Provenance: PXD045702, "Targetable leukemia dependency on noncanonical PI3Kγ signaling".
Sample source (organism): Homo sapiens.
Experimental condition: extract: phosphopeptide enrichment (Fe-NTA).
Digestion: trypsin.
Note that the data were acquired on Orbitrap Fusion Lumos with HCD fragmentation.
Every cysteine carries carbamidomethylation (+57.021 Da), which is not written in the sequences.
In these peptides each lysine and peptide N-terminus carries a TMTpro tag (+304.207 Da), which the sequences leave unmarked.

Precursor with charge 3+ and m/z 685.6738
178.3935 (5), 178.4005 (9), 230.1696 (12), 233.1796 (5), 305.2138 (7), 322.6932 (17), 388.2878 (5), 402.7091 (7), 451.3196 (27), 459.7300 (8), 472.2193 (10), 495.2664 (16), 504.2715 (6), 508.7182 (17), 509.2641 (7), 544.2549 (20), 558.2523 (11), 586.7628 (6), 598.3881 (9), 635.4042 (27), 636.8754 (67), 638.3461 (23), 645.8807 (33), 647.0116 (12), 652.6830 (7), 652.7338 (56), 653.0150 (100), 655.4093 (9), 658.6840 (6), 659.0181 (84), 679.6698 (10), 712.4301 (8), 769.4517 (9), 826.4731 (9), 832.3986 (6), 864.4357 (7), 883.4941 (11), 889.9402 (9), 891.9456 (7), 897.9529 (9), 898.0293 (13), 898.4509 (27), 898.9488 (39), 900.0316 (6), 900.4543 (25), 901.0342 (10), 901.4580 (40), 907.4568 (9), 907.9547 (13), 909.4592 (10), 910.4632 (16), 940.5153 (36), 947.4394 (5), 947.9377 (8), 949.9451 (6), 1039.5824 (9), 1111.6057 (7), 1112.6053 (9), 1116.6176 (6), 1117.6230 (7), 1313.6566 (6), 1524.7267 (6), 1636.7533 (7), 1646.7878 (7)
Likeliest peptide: RNS[Phospho]CNVGGGGGGFK
P(correct): 99%
Other possibilities: nothing close
Mods: phosphorylation on S3 | Molecular formula: C70[13C]14H138N23[15N]4O28PS | Monoisotopic mass: 2054.0014 Da | Precursor mass error: -0.9 ppm | Explained intensity: 31% | Protein: 7SK snRNA methylphosphate capping enzyme (MEPCE, Q7L2J0) | Position in protein: 150-163 | Protein's organism: Homo sapiens
Annotated peaks:
178.3935 5 none
178.4005 9 none
230.1696 12 none
233.1796 5 none
305.2138 7 intact tag
322.6932 17 b3-H3PO4(2+)
388.2878 5 none
402.7091 7 b4-H3PO4(2+)
451.3196 27 y1
459.7300 8 b5-H3PO4(2+)
472.2193 10 none
495.2664 16 none
504.2715 6 none
508.7182 17 b5(2+)
509.2641 7 b6-H3PO4(2+)
544.2549 20 none
558.2523 11 b6(2+)
586.7628 6 b7(2+)
598.3881 9 y2
635.4042 27 none
636.8754 67 none
638.3461 23 none
645.8807 33 none
647.0116 12 none
652.6830 7 none
652.7338 56 none
653.0150 100 precursor-H3PO4(3+)
655.4093 9 y3
658.6840 6 none
659.0181 84 none
679.6698 10 precursor-H2O(3+)
712.4301 8 y4
769.4517 9 y5
826.4731 9 y6
832.3986 6 none
864.4357 7 none
883.4941 11 y7
889.9402 9 none
891.9456 7 none
897.9529 9 none
898.0293 13 none
898.4509 27 none
898.9488 39 none
900.0316 6 none
900.4543 25 none
901.0342 10 none
901.4580 40 none
907.4568 9 none
907.9547 13 none
909.4592 10 none
910.4632 16 none
940.5153 36 y8
947.4394 5 none
947.9377 8 none
949.9451 6 none
1039.5824 9 y9
1111.6057 7 none
1112.6053 9 none
1116.6176 6 none
1117.6230 7 none
1313.6566 6 y11
1524.7267 6 none
1636.7533 7 none
1646.7878 7 none